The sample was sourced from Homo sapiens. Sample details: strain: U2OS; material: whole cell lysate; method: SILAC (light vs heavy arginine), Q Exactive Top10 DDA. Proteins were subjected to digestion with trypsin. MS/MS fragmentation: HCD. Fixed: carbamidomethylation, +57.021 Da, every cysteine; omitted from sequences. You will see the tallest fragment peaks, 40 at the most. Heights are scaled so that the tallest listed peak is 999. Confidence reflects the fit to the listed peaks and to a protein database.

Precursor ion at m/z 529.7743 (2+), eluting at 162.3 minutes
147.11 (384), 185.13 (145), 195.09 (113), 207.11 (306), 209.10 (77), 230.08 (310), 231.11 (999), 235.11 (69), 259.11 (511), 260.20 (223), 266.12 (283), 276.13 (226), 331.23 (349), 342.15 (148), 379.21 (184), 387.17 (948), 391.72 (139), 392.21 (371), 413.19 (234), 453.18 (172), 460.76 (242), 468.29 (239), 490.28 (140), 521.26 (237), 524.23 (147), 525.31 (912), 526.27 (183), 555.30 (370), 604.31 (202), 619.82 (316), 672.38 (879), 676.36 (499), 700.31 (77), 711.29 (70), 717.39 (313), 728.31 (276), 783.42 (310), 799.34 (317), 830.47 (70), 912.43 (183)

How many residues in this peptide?
9 amino acid residues.

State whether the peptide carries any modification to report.
Yes, it has cyclisation to pyroglutamate on the N-terminus.

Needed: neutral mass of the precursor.
1057.534 Da, where the mass equals 2 times (m/z − 1.00728).

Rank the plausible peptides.
#1 (pyro)-QFQFGHALK, very high, 99%

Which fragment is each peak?
ion	m/z
y1	147.11
internal-AL	185.13
internal-GH	195.09
internal-HA	209.10
a2	231.11
b2	259.11
y2	260.20
internal-GHA	266.12
internal-FQ	276.13
y3	331.23
internal-FGH	342.15
internal-GHAL	379.21
b3	387.17
y7-NH3++	392.21
internal-FGHA	413.19
y4	468.29
parent-NH3++	521.26
y5	525.31
y6	672.38
a6	700.31
b6-NH3	711.29
b6	728.31
y7-NH3	783.42
b7	799.34
b8	912.43

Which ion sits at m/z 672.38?
m/z 672.38, ion y6, the last 6 residues (FGHALK), charge 1+.

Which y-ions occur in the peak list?
y1, y2, y3, y4, y5 and y6.

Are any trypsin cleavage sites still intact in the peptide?
No missed cleavages.

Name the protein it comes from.
Alkyldihydroxyacetonephosphate synthase, peroxisomal (AGPS, O00116), residues 425 to 433.